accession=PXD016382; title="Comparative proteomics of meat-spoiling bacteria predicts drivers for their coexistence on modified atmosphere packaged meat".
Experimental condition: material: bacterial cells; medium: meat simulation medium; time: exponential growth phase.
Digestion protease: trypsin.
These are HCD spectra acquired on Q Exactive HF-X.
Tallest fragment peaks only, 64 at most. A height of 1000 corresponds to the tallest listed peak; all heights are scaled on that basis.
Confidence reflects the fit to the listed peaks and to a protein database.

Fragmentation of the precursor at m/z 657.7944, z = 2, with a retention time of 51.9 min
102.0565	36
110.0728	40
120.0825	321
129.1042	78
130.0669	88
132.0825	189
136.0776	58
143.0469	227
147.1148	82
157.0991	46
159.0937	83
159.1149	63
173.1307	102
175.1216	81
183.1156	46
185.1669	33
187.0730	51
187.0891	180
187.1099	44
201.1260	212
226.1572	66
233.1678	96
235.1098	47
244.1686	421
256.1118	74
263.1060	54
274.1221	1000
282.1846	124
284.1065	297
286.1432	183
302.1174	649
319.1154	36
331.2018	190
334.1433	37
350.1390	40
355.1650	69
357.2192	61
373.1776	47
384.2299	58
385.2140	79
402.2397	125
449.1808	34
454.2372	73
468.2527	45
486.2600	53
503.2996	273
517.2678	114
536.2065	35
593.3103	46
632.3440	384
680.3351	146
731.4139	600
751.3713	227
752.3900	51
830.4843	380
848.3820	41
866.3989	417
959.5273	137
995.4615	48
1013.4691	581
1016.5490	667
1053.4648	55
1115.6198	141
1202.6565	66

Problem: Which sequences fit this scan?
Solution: {"DWFDAYDASPK": 0.99}

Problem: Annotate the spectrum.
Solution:
120.0825  immonium F
129.1042  y1-H2O
136.0776  immonium Y
147.1148  y1
159.0937  immonium W
187.0730  internal-DA
226.1572  y2-H2O
235.1098  internal-AY
244.1686  y2
263.1060  internal-FD
274.1221  a2
284.1065  b2-H2O
302.1174  b2
331.2018  y3
334.1433  internal-FDA
350.1390  internal-DAY
384.2299  y4-H2O
385.2140  y4-NH3
402.2397  y4
517.2678  y5
680.3351  y6
751.3713  y7
848.3820  y8-H2O
866.3989  y8
995.4615  y9-H2O
1013.4691  y9
Another precursor seems to contribute: LSVGEVVEGTVAR, 2+, precursor 658.37. Ions: y1 175.1216, b2 201.1260, b4 357.2192, b5 486.2600, y5 503.2996, y6 632.3440, y7 731.4139, y8 830.4843, y9 959.5273, y10 1016.5490, y11 1115.6198, y12 1202.6565